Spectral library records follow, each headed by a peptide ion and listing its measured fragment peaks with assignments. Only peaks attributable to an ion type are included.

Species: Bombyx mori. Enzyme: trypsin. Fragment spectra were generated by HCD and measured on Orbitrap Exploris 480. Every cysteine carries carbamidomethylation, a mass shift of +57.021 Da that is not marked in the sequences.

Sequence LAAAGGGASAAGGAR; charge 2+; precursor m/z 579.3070
- 831.407=999 y11
- 185.129=706 b2
- 256.166=506 b3
- 902.444=480 y12
- 774.386=313 y10
- 973.482=283 y13
- 157.134=272 a2
- 589.305=257 y7
- 717.366=208 y9
- 143.082=143 AA internal
- 502.274=125 y6
- 660.344=114 y8
- 431.239=109 y5
- 175.120=96 y1
- 360.199=93 y4
- 299.209=66 a4
- 1044.524=65 y14
- 200.103=48 AAG internal
- 216.098=44 GAS internal
- 243.108=44 AGGG internal
- 186.088=37 AGG internal
- 257.124=36 AAGG internal
- 327.203=36 b4
- 214.119=36 AAA internal
Reliability: 99%

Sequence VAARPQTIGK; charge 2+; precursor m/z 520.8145
- 204.134=999 y2
- 129.102=844 y1-H2O
- 724.411=566 b7
- 809.498=485 a8
- 147.113=479 y1
- 837.495=376 b8
- 130.087=346 y1-NH3
- 894.522=318 b9
- 143.118=272 a2
- 171.113=268 b2
- 186.124=258 y2-H2O
- 696.417=174 a7
- 870.513=169 y8
- 941.559=167 y9
- 623.365=166 b6
- 398.252=152 b4
- 362.709=150 b7++
- 706.402=140 b7-H2O
- 471.282=131 y9++
- 643.373=101 y6
- 353.701=100 b7-H2O++
- 317.219=90 y3
- 187.108=82 y2-NH3
- 112.087=68 immonium R-NH3
Reliability: 99%

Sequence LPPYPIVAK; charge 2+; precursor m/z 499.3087
- 136.076=999 immonium Y
- 787.473=569 y7
- 183.149=439 a2
- 527.357=419 y5
- 147.113=372 y1
- 442.767=335 y8++
- 129.103=303 y1-H2O
- 211.144=241 b2
- 130.087=203 y1-NH3
- 201.124=203 y2-NH3
- 310.213=141 PIV internal
- 261.124=133 PY internal
- 471.261=105 b4
- 233.129=99 PY-CO internal
- 358.176=99 PPY internal
- 317.219=93 y3
- 394.240=87 y7++
- 667.385=87 PPYPIV internal
- 690.422=86 y6
- 570.330=84 PYPIV internal
- 218.150=80 y2
- 641.370=60 PYPIVA internal
- 884.534=58 y8
- 381.251=57 PIVA internal
Reliability: 99%